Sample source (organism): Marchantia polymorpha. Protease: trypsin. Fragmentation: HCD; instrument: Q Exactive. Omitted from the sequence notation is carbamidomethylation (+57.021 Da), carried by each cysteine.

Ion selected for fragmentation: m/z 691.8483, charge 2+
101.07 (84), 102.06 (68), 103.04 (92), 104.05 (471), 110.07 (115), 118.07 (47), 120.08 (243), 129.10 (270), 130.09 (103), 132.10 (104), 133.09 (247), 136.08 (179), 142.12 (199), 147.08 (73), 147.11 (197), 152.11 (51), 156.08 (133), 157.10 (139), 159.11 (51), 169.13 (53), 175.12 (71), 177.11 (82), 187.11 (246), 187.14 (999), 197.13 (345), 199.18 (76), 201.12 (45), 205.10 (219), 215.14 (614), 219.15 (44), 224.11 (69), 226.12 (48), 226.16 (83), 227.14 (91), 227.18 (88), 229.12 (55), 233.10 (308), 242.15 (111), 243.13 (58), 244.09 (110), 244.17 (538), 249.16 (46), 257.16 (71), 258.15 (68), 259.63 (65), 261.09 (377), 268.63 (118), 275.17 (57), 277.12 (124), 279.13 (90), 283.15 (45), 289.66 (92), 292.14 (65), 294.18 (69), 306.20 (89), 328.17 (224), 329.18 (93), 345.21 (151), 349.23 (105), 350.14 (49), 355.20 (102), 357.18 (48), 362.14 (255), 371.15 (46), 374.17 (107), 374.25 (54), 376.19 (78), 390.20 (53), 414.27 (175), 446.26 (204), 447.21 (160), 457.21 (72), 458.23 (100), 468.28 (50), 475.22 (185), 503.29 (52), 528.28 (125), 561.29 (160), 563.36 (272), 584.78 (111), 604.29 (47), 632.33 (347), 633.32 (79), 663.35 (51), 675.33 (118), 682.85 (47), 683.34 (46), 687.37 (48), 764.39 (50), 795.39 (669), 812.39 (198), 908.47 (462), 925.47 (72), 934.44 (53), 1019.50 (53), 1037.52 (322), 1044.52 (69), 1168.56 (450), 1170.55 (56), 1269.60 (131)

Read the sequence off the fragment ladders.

Neutral precursor mass: 1381.682 Da, from m/z 691.8483 at charge 2+.

y ions in order from the C-terminus, measured from water plus a proton (19.018):
y1 147.11: +128.09 = K
y2 244.17: +97.06 = P
y3 345.21: +101.04 = T
y4 446.26: +101.05 = T
y5 561.29: +115.03 = D
y6 632.33: +71.04 = A
y7 795.39: +163.06 = Y
y8 908.47: +113.08 = L/I
y9 1037.52: +129.05 = E
y10 1168.56: +131.04 = M
y11 1269.60: +101.04 = T
From the last y ion up to MH+: 113.09 = L/I

b series read N-terminus first; origin at a proton (1.007):
b2 215.14: +214.13 = tentatively L/I + T, order unknown
b4 475.22: +260.08 = tentatively E + M, order unknown

The matched sequence, ITMELYADTTPK, has a theoretical mass of 1381.680 Da. The ladders do not distinguish L from I.

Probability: 0.99
Marked peaks:
102.06 Imm-E
104.05 Imm-M
129.10 y1-H2O
130.09 y1-NH3
136.08 Imm-Y
147.11 y1
187.14 a2
197.13 b2-H2O
205.10 int. TM-CO
215.14 b2
226.16 y2-H2O
227.14 y2-NH3
233.10 int. TM
243.13 int. EL
244.17 y2
261.09 int. ME
328.17 b3-H2O
345.21 y3
350.14 int. YAD
362.14 int. TME
374.17 int. MEL
446.26 y4
457.21 b4-H2O
475.22 b4
561.29 y5
584.78 y10 2+
632.33 y6
682.85 precursor-H2O 2+
683.34 precursor-NH3 2+
795.39 y7
908.47 y8
1019.50 y9-H2O
1037.52 y9
1168.56 y10
1269.60 y11